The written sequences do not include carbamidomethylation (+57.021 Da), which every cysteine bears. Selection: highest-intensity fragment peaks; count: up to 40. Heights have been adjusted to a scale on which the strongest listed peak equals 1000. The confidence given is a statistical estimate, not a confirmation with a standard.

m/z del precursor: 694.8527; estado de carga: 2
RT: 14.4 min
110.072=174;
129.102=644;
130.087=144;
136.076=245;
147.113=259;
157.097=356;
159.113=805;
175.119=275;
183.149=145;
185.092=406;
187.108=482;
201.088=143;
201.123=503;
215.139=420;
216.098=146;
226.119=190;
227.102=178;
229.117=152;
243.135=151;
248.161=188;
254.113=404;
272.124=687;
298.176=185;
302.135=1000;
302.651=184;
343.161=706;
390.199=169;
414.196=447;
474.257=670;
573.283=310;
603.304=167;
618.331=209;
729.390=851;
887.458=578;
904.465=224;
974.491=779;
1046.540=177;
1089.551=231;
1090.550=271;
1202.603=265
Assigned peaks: 175.12 = y1 +R | 729.39 = y6 | 887.46 = y8 +GT | 974.49 = y9 +S | 1202.60 = y11 +DL | 187.11 = b2 +SV | 302.14 = b3 +D | 159.11 = a2 | 343.16 = internal-SGTP
Sequence: SVDLSGTPEQISR, high
PTMs: none | Elemental formula: C57H97N17O23 | Error: -2.5 ppm | Share of listed intensity explained: 40% | Bond coverage: 6 of 12 | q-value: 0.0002 | From protein: K Homology domain-containing protein (LOC100835547, I1HYV4) | Residues: 192-204 | Observed mass: 1387.691 Da

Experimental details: The sample is from Brachypodium distachyon. Sample details: material: leaf; health: healthy; extract: co-immunoprecipitation eluate, in-gel trypsin digest. Digest: trypsin. Precursors were fragmented using HCD; instrument: Q Exactive HF.